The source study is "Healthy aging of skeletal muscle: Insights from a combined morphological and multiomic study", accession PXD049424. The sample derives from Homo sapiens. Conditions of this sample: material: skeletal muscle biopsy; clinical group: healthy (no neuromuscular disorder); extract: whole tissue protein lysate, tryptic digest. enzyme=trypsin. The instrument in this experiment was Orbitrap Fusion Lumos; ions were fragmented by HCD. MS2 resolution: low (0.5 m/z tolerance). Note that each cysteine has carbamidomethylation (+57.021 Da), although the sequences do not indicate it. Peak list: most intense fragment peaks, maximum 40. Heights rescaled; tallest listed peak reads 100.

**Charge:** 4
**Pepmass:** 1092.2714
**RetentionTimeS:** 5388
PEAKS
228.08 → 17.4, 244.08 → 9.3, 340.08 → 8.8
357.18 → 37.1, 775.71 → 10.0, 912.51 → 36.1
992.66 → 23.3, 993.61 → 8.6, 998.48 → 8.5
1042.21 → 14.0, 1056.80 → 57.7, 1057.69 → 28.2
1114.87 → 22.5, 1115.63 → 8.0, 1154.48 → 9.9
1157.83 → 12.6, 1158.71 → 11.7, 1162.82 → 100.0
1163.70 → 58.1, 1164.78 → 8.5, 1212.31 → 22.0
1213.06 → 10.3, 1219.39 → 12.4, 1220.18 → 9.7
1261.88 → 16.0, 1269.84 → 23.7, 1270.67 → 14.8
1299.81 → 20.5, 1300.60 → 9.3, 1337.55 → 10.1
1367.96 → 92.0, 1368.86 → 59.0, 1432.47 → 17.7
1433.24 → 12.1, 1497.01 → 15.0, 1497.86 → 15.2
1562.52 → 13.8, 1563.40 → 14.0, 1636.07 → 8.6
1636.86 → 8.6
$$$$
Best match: LNEIDFYEAFMEEPVTIPDKPNSEEEIVNFVEEHRR with an M+1 precursor (50%) / LNEIDFYEAFMEEPVTIPDKPNSEEEIVN[+0.9840]FVEEHRR (15%) / LNEIDFYEAFMEEPVTIPDKPN[+0.9840]SEEEIVNFVEEHRR (10%)
Peak assignments (top candidate): b2 = 228.08, b3-NH3 = 340.08, b3 = 357.18, y19^3 = 775.71, y23^3 = 912.51, y25^3 = 998.48, y26^3 = 1042.21, y17^2 = 1056.80, y28^3 = 1114.87, y29^3 = 1157.83, y19^2 = 1162.82, y30^3 = 1212.31, y20^2 = 1219.39, y21^2 = 1269.84, y23^2 = 1367.96, y24^2 = 1432.47, y25^2 = 1497.01, y26^2 = 1562.52, y27^2 = 1636.07